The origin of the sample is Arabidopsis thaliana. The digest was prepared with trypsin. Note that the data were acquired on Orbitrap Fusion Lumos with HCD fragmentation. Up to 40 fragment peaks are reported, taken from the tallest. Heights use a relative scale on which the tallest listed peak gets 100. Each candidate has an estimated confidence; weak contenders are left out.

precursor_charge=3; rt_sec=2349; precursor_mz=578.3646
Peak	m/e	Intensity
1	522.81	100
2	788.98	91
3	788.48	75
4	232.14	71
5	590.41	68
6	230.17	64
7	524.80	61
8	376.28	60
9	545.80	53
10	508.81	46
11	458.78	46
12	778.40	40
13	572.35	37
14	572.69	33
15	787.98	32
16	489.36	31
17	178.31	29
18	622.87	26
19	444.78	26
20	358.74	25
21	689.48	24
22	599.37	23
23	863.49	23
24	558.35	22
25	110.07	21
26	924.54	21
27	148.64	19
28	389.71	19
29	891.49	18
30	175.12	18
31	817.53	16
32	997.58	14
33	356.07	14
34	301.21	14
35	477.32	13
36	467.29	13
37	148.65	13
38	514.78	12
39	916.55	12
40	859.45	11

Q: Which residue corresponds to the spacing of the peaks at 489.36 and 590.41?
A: gap=101.05; residue=threonine (T); residue mass=101.05

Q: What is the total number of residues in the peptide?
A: Peptide length = 9 residues.

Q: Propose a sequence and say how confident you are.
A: (+229.16)-K(+229.16)EAEQVTLK(+229.16)
Estimated probability: 0.99

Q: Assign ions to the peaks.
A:
- 230.17: whole tag
- 358.74: b2++
- 376.28: y1
- 458.78: b4++
- 489.36: y2
- 522.81: b5++
- 572.35: b6++
- 572.69: parent-NH3+++
- 590.41: y3
- 622.87: b7++
- 689.48: y4
- 817.53: y5
- 916.55: b4

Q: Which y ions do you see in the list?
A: y1, y2, y3, y4 and y5.

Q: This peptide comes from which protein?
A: WEB family protein At5g16730, chloroplastic (At5g16730, Q9LFE4), residues 133 to 141; it is shared, with other genes numbering 2.

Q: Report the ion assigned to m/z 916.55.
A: Peak at m/z 916.55, assigned b4: the first 4 residues (KEAE), charge 1+.